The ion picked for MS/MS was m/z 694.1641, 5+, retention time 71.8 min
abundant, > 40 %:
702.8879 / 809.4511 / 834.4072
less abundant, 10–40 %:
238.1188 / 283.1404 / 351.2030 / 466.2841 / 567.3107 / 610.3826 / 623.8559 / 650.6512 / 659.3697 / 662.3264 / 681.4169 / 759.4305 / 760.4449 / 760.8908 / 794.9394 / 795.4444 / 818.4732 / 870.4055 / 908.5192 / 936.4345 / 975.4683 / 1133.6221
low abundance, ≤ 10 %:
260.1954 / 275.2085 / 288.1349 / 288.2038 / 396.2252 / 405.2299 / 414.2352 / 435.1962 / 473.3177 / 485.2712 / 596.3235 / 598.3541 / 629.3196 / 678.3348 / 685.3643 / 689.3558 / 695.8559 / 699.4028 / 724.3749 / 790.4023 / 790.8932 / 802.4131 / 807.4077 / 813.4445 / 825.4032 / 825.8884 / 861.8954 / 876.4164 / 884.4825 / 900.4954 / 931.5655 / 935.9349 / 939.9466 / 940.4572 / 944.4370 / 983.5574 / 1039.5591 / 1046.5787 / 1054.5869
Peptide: KVADALTNAVAHVDDM(+15.99)PNALSALSDLHAHK(+57.02)LR - 0.80 or KVADALTNAVAHVDDM(+15.99)PNALSALSDLHAH(+57.02)KLR - 0.05
Localization is not certain.
Neutral mass: 3465.784 Da
Ion assignments for the leading candidate: 288.2038 [y2], 473.3177 [y3], 610.3826 [y4], 681.4169 [y5], 818.4732 [y6], 931.5655 [y7], 466.2841 [y7++], 1046.5787 [y8], 1133.6221 [y9], 567.3107 [y9++], 623.8559 [y10++], 659.3697 [y11++], 702.8879 [y12++], 759.4305 [y13++], 794.9394 [y14++], 900.4954 [y16++], 414.2352 [b4], 485.2712 [b5], 598.3541 [b6], 699.4028 [b7], 813.4445 [b8], 884.4825 [b9], 983.5574 [b10], 1054.5869 [b11], 596.3235 [b12++], 760.8908 [b15++], 834.4072 [b16++], 939.9466 [b18++], 975.4683 [b19++], 650.6512 [b19+++], 396.2252 [b4-H2O], 795.4444 [b8-H2O], 825.4032 [b16-H2O++], 825.8884 [b16-NH3++], 283.1404 [internal PNA]

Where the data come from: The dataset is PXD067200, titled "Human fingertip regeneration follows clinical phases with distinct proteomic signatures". The sample material stems from Homo sapiens. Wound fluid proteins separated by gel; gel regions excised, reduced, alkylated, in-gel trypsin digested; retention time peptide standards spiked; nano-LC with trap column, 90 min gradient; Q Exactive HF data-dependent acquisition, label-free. Proteins were subjected to digestion with trypsin. MS/MS acquired on Q Exactive HF.